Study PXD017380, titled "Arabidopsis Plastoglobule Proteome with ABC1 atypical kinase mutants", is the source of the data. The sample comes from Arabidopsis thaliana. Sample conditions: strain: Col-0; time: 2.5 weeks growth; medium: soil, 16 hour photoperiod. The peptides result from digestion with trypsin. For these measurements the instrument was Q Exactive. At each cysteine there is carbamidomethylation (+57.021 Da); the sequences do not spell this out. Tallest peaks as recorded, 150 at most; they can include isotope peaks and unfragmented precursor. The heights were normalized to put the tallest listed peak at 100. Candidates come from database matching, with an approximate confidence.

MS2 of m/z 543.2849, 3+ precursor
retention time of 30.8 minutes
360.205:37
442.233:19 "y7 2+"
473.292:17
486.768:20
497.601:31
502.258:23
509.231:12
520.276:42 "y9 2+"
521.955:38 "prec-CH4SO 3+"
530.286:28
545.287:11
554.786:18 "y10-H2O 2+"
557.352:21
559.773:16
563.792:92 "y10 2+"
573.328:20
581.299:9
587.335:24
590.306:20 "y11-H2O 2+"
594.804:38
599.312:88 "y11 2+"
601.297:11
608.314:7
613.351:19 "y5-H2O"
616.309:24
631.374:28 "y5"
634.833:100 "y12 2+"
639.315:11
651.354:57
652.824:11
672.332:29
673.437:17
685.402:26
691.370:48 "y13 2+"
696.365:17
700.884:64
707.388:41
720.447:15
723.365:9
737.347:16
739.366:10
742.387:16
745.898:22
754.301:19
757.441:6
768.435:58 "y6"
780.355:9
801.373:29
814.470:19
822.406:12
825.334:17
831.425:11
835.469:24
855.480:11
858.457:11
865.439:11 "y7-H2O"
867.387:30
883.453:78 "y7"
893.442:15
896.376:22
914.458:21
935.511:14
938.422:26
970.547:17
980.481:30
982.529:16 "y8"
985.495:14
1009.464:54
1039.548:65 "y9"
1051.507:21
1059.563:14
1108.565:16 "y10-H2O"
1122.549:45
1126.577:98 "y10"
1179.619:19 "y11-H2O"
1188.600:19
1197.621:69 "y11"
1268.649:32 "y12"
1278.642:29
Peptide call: M(ox)VLAASGVDHEELLK - very strong
Calculated monoisotopic mass: 1626.8287 Da
Matched intensity: 44%
Measured neutral mass: 1626.833 Da
Residues whose order the peaks leave open: M1-V2, E11-K15